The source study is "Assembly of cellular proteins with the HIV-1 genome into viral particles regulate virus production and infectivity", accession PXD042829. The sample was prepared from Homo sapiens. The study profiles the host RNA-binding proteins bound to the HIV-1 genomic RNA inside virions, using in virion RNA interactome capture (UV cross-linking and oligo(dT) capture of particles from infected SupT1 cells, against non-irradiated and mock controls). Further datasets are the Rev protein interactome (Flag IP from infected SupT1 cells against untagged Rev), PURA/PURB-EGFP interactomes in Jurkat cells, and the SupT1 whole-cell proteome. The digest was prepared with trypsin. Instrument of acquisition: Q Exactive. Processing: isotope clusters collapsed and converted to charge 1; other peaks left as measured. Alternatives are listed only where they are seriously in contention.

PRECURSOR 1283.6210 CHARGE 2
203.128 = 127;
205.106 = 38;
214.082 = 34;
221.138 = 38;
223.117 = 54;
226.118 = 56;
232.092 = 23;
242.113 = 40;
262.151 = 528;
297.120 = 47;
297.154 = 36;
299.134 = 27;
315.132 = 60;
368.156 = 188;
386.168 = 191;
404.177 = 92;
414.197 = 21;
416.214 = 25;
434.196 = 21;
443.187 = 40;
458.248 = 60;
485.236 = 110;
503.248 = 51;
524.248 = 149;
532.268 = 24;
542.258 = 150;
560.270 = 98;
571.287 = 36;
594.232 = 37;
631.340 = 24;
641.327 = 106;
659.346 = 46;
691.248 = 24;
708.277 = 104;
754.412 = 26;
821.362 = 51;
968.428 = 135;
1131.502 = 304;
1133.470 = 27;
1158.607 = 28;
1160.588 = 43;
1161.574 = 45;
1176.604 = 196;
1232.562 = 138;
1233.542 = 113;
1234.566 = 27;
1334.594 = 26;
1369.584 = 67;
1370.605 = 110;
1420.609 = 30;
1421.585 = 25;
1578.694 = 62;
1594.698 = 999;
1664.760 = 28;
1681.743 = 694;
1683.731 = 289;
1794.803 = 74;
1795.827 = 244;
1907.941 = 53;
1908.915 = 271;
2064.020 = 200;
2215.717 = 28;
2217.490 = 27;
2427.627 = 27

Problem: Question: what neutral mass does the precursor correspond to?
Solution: It is 2565.227 Da, since (m/z − 1.00728) × 2 gives that value.

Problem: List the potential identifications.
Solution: SGSTAVGVLISPQHTYFINC(cam)GDSR, almost certain

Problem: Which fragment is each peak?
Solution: 214.08 [b3-18], 226.12 [int. PQ], 232.09 [b3], 262.15 [y2], 315.13 [b4-18], 386.17 [b5-18], 404.18 [b5], 434.20 [y4], 485.24 [b6-18], 503.25 [b6], 542.26 [b7-18], 560.27 [b7], 594.23 [y5], 631.34 [a8], 641.33 [b8-18], 659.35 [b8], 691.25 [y6-17], 708.28 [y6], 754.41 [b9-18], 821.36 [y7], 968.43 [y8], 1131.50 [y9], 1369.58 [y11], 1594.70 [y13], 1681.74 [y14], 1794.80 [y15], 1907.94 [y16], 2064.02 [y18]

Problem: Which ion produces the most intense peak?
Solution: The peak at m/z 1594.698 is the ion y13, which here means the last 13 residues (PQHTYFINCGDSR), charge 1+.

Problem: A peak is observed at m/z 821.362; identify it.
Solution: Peak at m/z 821.362, assigned y7: the last 7 residues (INCGDSR), charge 1+.

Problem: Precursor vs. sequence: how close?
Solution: From the calculated m/z, 1283.6214, an error of -0.3 ppm follows.